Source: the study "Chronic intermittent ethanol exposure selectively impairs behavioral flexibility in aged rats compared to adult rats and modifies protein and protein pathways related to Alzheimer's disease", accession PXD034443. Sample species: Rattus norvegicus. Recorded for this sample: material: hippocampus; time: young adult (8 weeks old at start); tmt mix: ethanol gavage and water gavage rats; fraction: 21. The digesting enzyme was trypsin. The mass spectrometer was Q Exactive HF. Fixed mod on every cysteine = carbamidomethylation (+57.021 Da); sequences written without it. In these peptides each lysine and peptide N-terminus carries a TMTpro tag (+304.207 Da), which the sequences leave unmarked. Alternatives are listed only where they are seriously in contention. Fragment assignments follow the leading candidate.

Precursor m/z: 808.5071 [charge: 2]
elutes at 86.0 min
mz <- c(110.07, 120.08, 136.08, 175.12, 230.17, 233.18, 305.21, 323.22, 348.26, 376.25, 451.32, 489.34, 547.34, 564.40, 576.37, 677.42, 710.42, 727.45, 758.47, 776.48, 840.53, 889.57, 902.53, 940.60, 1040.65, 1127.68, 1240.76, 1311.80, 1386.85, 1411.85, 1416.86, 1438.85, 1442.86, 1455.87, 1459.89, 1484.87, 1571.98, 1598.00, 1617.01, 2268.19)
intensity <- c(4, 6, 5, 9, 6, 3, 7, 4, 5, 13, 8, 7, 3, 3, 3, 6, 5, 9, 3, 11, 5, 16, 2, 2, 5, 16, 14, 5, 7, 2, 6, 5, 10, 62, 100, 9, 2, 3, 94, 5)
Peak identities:
y1 +R	175.12
y6	727.45
y7 +L	840.53
y9 +TV	1040.65
y10 +S	1127.68
y11 +I	1240.76
b1 +A	376.25
b2 +I	489.34
b3 +S	576.37
b4 +T	677.42
b5 +V	776.48
b6 +L	889.57
y6-NH3	710.42
b5-H2O	758.47
a1	348.26
whole tag	305.21
Rank 1: AISTVLPLTQLR
P(correct): 99%
Also possible: none in contention
Mods: only the fixed ones; Theoretical neutral mass: 1614.9993 Da; Error: +0.2 ppm; Matched intensity: 27%; Source protein: Cytoplasmic dynein 1 heavy chain 1 (Dync1h1, P38650); Location: 4578-4589; Specificity: one end was not made by the enzyme